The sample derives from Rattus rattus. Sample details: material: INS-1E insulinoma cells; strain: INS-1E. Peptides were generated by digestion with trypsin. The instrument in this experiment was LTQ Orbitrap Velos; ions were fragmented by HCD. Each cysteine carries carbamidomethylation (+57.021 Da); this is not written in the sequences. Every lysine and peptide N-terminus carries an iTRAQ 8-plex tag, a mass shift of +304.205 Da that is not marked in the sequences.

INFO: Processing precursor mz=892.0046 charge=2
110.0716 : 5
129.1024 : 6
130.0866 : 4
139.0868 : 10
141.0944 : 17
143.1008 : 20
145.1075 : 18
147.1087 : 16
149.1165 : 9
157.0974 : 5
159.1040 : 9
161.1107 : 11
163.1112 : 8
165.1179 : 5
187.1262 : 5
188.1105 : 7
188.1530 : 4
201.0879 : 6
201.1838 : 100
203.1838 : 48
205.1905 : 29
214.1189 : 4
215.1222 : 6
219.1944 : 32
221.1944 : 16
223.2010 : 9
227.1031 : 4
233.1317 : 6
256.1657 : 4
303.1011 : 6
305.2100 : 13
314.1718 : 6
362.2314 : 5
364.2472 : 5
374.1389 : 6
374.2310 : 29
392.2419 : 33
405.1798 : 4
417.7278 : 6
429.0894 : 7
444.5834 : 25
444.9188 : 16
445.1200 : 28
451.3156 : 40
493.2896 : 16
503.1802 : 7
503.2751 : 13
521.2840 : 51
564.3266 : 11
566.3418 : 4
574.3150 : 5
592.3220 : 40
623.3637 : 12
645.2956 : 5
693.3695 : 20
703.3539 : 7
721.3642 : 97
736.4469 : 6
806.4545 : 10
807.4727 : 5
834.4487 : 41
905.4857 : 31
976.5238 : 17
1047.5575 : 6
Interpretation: SEAELAAALGDK
Confidence: 0.99
Modifications: only the fixed ones
Chemical formula: C63[13C]14H131N19[15N]2O26
Share of listed intensity explained: 47%
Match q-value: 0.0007
From protein: Lamin B2 (Lmnb2, D3ZLC1)
Location: 155-166
Fragment matches:
int EA	201.0879
int AAA	214.1189
int LAA	256.1657
whole tag	305.2100
int AEL	314.1718
a1	364.2472
b1	392.2419
y1	451.3156
a2	493.2896
b2-H2O	503.2751
b2	521.2840
a3	564.3266
y2	566.3418
b3-H2O	574.3150
b3	592.3220
y3	623.3637
a4	693.3695
b4-H2O	703.3539
b4	721.3642
y4	736.4469
a5	806.4545
b5	834.4487
b6	905.4857
b7	976.5238
b8	1047.5575